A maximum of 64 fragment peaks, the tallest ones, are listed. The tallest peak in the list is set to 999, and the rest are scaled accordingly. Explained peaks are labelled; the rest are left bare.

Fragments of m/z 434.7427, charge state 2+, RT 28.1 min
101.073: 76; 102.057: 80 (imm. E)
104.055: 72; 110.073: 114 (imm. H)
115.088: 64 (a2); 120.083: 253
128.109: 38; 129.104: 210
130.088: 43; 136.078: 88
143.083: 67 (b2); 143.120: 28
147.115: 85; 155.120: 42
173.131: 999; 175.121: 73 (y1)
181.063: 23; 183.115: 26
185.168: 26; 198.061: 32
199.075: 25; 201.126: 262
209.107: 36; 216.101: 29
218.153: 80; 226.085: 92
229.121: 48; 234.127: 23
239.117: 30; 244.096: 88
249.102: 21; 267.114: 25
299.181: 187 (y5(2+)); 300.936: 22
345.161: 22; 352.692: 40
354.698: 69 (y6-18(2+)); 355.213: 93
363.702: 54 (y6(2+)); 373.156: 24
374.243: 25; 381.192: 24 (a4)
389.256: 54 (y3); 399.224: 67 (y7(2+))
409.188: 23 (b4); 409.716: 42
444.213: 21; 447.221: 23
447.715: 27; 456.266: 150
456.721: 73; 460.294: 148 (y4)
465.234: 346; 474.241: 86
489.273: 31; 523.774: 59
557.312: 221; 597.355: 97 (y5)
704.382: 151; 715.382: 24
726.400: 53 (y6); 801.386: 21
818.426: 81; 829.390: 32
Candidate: AAEHALTR (prob. 0.99)
Matched intensity: 21%
Backbone bonds with an ion: 6 of 7
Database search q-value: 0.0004
Species: Leuconostoc gasicomitatum
Specificity: one end was not made by the enzyme
Residues the ladder does not order: L6-T7

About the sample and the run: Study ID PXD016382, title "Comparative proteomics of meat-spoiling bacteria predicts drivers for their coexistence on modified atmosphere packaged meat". The protein sample was treated with trypsin for digestion. Spectra from Q Exactive HF-X, fragmentation method HCD.